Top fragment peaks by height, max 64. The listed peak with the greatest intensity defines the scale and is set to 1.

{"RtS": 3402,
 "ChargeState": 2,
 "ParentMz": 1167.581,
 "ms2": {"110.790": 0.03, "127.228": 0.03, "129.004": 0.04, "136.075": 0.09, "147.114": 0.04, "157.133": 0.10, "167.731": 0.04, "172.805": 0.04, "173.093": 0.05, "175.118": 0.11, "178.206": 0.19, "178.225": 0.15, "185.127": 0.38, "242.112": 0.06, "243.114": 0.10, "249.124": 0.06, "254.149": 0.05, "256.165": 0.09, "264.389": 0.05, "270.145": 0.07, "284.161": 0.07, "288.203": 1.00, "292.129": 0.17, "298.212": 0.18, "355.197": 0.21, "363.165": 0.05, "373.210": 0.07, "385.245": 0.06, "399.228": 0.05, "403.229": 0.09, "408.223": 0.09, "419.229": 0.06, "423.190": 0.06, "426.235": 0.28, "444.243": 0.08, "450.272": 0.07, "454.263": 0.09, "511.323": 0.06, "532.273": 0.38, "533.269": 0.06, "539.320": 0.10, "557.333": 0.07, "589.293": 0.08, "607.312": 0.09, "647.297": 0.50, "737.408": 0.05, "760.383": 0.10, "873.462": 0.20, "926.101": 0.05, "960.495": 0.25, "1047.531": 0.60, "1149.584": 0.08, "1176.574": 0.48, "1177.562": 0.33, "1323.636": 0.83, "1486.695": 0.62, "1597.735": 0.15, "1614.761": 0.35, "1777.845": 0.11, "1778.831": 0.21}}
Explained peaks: 175.118 (y1 +R), 288.203 (y2 +L), 403.229 (y3 +D), 532.273 (y4 +E), 647.297 (y5 +D), 760.383 (y6 +I), 873.462 (y7 +L), 960.495 (y8 +S), 1047.531 (y9 +S), 1176.574 (y10 +E), 1323.636 (y11 +F), 1486.695 (y12 +Y), 1614.761 (y13 +Q), 1777.845 (y14 +Y), 185.127 (b2 +LA), 298.212 (b3 +L), 385.245 (b4 +S), 557.333 (b6 +TA), 1597.735 (y13-NH3), 539.320 (b6-H2O), 157.133 (a2), 173.093 (internal-TA), 292.129 (internal-YQ), 363.165 (internal-AYQ), 373.210 (internal-ALST), 423.190 (internal-STAY), 136.075 (imm Y), 533.269 (y4 iso1), 1177.562 (y10 iso1), 1778.831 (y14 iso1)
Rank 1: LALSTAYQYFESSLIDEDLR
Confidence in the match: very strong
Chemical formula: C105H160N24O36; Calculated monoisotopic mass: 2333.1427 Da; Order not fixed by the main ion series: L1-A2, T5-A6

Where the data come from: Instrument: Orbitrap Fusion ETD, HCD. No biological sample was used; the peptides were synthesised.